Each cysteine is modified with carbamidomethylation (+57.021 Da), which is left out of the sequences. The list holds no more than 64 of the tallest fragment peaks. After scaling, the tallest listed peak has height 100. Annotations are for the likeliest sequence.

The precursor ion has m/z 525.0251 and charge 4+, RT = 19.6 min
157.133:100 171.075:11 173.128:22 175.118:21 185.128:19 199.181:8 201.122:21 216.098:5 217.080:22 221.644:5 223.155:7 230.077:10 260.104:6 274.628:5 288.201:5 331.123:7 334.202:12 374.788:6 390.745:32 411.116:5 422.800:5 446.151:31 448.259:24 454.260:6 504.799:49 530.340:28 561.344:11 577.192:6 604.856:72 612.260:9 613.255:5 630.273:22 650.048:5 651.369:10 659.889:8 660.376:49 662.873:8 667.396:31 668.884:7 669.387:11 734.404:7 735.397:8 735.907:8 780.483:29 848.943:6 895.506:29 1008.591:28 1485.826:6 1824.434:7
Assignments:
| m/z | ion |
|---|---|
| 175.118 | y_1 +R |
| 288.201 | y_2 +L |
| 530.340 | y_4 +NK |
| 667.396 | y_5 +H |
| 334.202 | y_5^2+ |
| 780.483 | y_6 +L |
| 390.745 | y_6^2+ |
| 895.506 | y_7 +D |
| 448.259 | y_7^2+ |
| 1008.591 | y_8 +L |
| 504.799 | y_8^2+ |
| 561.344 | y_9^2+ +I |
| 604.856 | y_10^2+ +S |
| 668.884 | y_11^2+ +Q |
| 734.404 | y_12^2+ +M |
| 848.943 | y_14^2+ +ND |
| 185.128 | b_2 +AI |
| 630.273 | b_6 |
| 659.889 | y_11-18^2+ |
| 660.376 | y_11-17^2+ |
| 612.260 | b_6-18 |
| 157.133 | a_2 |
| 173.128 | int(SI-28) |
| 201.122 | int(SI) |
| 216.098 | int(QS) |
| 217.080 | int(TD) |
| 230.077 | int(DN) |
| 260.104 | int(MQ) |
| 331.123 | int(TDN) |
| 446.151 | int(TDND) |
| 669.387 | y_11^2+ 13C |
Assignment: AITDNDMQSILDLHNKLR (99%)
Chemical formula: C88H149N27O30S | Calculated mass: 2096.0684 Da | Precursor error: +1.4 ppm | Residues whose order the peaks leave open: A1-I2, T3-D4, N5-D6, N15-K16

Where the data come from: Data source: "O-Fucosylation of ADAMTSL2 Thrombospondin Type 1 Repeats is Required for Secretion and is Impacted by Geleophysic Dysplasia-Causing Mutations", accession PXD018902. The sample derives from Mus musculus. Recorded for this sample: strain: HEK293T (expression host); material: purified recombinant ADAMTSL2-Myc-6xHis protein. Digestion protease: trypsin. The instrument in this experiment was Q Exactive; ions were fragmented by HCD.